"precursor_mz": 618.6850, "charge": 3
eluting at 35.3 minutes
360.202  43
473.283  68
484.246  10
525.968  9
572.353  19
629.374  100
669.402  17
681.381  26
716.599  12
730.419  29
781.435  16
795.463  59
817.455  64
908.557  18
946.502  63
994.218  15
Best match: VKPEEVLIESTGVIGQR
Probability correct: 99%
Modifications: none | Formula: C81H140N22O27 | Calculated mass: 1853.0258 Da | Precursor error: +4.0 ppm | Bonds covered: 8 of 16 | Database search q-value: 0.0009
Peak labels: 360.20 -> y3, 473.28 -> y4, 572.35 -> y5, 629.37 -> y6, 681.38 -> internal-PEEVLI, 730.42 -> y7, 795.46 -> b7, 817.46 -> y8, 908.56 -> b8, 946.50 -> y9

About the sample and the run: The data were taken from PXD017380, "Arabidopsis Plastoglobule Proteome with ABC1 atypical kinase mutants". Sample species: Arabidopsis thaliana. Sample conditions: strain: Col-0; time: 2.5 weeks growth; medium: soil, 16 hour photoperiod. The proteins had been digested by trypsin. Data acquired on Q Exactive.